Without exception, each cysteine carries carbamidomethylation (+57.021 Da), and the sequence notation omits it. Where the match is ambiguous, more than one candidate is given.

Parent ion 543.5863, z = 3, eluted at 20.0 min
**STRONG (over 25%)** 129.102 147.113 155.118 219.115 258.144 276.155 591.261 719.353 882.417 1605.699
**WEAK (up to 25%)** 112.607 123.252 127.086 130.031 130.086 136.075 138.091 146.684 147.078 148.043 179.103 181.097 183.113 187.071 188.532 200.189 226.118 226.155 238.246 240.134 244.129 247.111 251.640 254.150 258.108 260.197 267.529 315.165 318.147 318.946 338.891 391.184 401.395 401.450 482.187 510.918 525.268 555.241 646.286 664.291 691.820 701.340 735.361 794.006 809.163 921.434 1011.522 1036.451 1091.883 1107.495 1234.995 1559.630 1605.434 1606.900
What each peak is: 147.113 is y1 +K; 276.155 is y2 +E; 391.184 is y3 +D; 591.261 is y5 +AE; 719.353 is y6 +K; 882.417 is y7 +Y; 691.820 is y12^2; 247.111 is b2 +M(ox)V; 318.147 is b3 +A; 129.102 is y1-18; 130.086 is y1-17; 258.144 is y2-18; 701.340 is y6-18; 183.113 is b2-64; 254.150 is b3-64; 555.241 is b6-64; 219.115 is a2; 187.071 is int AD; 244.129 is int DK; 258.108 is int ADA; 315.165 is int ADK; 136.075 is imm. Y
Call: M(ox)VADADKYKAEDEK
Match confidence: 0.99
Runners-up: -
Molecular formula: C68H109N17O27S; Intensity explained: 61%; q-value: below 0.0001; Observed mass: 1627.737 Da

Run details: Sample from Schistosoma mansoni. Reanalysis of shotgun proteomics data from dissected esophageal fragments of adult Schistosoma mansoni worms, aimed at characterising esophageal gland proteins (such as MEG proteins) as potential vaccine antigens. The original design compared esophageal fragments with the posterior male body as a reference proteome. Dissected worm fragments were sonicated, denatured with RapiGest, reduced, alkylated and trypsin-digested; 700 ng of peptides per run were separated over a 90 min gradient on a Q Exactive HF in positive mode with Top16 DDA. Sample details: material: esophageal fragment of adult worm; time: adult, 45 days after mouse infection. Proteolytic enzyme: trypsin. Tandem mass spectra were obtained on Q Exactive HF.